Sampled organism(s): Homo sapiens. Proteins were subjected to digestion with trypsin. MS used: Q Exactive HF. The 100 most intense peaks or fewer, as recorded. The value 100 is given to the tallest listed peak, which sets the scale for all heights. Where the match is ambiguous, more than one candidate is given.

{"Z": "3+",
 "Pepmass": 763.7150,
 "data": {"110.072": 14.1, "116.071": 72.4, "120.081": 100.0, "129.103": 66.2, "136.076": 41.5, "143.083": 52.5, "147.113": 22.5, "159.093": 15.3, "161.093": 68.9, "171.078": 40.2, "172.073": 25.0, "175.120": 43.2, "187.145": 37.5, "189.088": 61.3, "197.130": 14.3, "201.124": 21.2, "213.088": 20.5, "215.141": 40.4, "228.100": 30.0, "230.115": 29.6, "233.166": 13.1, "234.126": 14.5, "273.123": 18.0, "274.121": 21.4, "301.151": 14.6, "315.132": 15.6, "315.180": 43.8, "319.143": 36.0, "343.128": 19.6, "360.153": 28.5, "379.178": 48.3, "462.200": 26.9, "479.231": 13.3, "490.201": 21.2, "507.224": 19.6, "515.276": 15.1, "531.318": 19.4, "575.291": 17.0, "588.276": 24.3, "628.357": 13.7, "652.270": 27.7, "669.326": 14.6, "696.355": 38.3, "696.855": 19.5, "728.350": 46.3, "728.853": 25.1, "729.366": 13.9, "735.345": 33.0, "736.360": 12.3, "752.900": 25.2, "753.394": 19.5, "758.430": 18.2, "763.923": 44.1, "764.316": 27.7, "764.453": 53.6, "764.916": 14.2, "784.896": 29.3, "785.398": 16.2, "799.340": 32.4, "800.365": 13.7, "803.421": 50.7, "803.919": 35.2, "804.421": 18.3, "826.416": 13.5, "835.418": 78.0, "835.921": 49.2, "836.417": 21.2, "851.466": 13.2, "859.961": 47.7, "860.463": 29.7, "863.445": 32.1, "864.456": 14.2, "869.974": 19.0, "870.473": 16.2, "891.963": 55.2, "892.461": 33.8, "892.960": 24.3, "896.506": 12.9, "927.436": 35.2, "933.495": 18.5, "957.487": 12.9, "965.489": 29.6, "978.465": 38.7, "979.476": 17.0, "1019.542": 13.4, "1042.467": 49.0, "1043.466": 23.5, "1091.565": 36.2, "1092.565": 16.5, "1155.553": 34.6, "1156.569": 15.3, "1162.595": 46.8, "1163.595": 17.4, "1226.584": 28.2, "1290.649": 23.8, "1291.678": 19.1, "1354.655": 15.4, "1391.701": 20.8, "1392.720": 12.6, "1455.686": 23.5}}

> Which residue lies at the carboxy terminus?
Arginine (R)

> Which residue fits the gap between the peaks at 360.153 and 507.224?
The residue matching the gap of 147.071 is phenylalanine (F), residue mass 147.068.

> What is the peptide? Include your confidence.
1) STGNFLTLTQAIDKFSADGM(+15.99)R: 99%

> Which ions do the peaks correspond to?
175.120 y1, 379.178 y3, 652.270 y6, 799.340 y7, 927.436 y8, 1042.467 y9, 1155.553 y10, 1226.584 y11, 1354.655 y12, 1455.686 y13, 728.350 y13 2+, 784.896 y14 2+, 835.418 y15 2+, 891.963 y16 2+, 965.489 y17 2+, 189.088 b2, 360.153 b4, 507.224 b5, 315.180 y3-CH4SO, 274.121 y5-H2O 2+, 588.276 y6-CH4SO, 735.345 y7-CH4SO, 863.445 y8-CH4SO, 978.465 y9-CH4SO, 1162.595 y11-CH4SO, 1290.649 y12-CH4SO, 669.326 y12-NH3 2+, 1391.701 y13-CH4SO, 696.355 y13-CH4SO 2+, 752.900 y14-CH4SO 2+, 803.421 y15-CH4SO 2+, 826.416 y15-H2O 2+, 859.961 y16-CH4SO 2+, 933.495 y17-CH4SO 2+, 171.078 b2-H2O, 228.100 b3-H2O, 343.128 b4-NH3, 490.201 b5-NH3, 161.093 a2, 479.231 a5, 301.151 int TQA, 319.143 int GNF, 120.081 imm. F, 696.855 y13-CH4SO 2+ isotope, 728.853 y13 2+ isotope, 785.398 y14 2+ isotope, 803.919 y15-CH4SO 2+ isotope, 804.421 y15-CH4SO 2+ 2nd isotope, 835.921 y15 2+ isotope, 836.417 y15 2+ 2nd isotope, 860.463 y16-CH4SO 2+ isotope, 864.456 y8-CH4SO isotope, 892.461 y16 2+ isotope, 892.960 y16 2+ 2nd isotope, 979.476 y9-CH4SO isotope, 1043.466 y9 isotope, 1163.595 y11-CH4SO isotope

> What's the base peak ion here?
m/z 120.081: imm. F, the immonium ion of phenylalanine.